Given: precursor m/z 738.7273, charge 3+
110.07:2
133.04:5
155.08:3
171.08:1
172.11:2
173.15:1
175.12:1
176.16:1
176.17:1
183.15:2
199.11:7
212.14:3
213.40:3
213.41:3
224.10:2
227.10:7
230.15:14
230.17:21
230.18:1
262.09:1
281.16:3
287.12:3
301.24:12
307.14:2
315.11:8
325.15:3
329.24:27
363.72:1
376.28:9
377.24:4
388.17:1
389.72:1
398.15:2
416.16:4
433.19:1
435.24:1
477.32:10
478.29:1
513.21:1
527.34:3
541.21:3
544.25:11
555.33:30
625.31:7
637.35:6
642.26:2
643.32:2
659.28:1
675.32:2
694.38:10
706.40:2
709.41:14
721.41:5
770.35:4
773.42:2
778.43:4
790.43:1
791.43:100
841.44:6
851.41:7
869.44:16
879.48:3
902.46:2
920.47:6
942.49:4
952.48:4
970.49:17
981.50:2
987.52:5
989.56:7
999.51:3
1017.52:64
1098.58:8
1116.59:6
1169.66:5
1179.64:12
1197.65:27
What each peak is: [(133.04, "imm. C(cam)"), (155.08, "int(PG)"), (199.11, "int(PE-CO)"), (227.10, "int(PE)"), (230.17, "whole tag"), (262.09, "int(C(+57.02)T)"), (315.11, "int(PGC(+57.02))"), (376.28, "y(1)"), (416.16, "int(PGC(+57.02)T)"), (477.32, "y(2)"), (541.21, "int(PEPGC(+57.02))"), (637.35, "y(3)"), (642.26, "int(PEPGC(+57.02)T)"), (694.38, "y(4)"), (773.42, "y(5)-H2O"), (791.43, "y(5)"), (902.46, "y(6)-H2O"), (920.47, "y(6)"), (999.51, "y(7)-H2O"), (1017.52, "y(7)"), (1098.58, "b(8)"), (1116.59, "y(8)"), (1169.66, "a(9)"), (1179.64, "b(9)-H2O"), (1197.65, "b(9)")]
Leading candidate: VPEPGC(+57.02)TK(+229.16)VPEPGC(+57.02)TK(+229.16)
ID confidence: almost certain, 99%
Close rivals: none in contention
Molecular formula: C90[13C]8H162N22[15N]2O29S2
Calculated monoisotopic mass: 2213.1590 Da
Precursor error: +0.5 ppm
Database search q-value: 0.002
Taxon: Homo sapiens
Observed mass: 2213.160 Da
Stretches of unproven order: V1-K8

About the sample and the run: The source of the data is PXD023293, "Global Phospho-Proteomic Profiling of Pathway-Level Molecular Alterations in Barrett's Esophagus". The analysed material came from Homo sapiens. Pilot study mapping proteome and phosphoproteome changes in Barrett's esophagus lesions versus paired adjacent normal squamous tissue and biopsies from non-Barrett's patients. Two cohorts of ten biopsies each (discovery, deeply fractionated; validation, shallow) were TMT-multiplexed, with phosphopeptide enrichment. The protease used was trypsin. The data come from Q Exactive HF-X. Fragment peaks have been charge-reduced to 1+ wherever their charge could be determined.